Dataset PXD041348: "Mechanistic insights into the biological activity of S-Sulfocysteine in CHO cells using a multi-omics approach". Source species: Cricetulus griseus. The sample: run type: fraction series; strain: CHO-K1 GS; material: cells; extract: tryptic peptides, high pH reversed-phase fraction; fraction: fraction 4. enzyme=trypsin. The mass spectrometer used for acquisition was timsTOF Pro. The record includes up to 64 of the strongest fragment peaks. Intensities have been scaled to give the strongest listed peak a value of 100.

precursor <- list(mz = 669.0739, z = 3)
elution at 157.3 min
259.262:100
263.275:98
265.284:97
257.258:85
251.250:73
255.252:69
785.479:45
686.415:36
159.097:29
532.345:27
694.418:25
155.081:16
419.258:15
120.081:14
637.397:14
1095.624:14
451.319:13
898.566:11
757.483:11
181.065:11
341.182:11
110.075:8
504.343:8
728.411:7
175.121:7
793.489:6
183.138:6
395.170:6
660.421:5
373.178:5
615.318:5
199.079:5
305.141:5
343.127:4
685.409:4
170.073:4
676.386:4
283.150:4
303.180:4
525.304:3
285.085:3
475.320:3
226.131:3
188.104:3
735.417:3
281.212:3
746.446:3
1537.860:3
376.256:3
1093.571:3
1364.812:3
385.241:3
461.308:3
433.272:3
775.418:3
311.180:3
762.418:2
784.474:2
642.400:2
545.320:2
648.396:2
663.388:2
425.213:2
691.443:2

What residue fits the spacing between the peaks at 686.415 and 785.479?
The two peaks differ by 99.064; this matches valine (V), residue mass 99.068.

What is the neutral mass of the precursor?
That works out to 2004.200 Da: (m/z − 1.00728) × 3.

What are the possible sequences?
[TMTpro]-NIPGVIQSVVGWK[TMTpro] [confident]

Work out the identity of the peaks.
y1+ 451.319
y2+ 637.397
y3+ 694.418
y4+ 793.489
b1+ 419.258
b2+ 532.345
b4+ 686.415
b5+ 785.479
b6+ 898.566
y7-H2O++ 545.320
b12-NH3+ 1537.860
a2+ 504.343
a5+ 757.483

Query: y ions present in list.
y1, y2, y3 and y4.

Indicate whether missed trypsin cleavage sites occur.
There are none.

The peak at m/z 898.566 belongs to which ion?
mz=898.566; ion=b6+; description=the first 6 residues (NIPGVI), charge 1+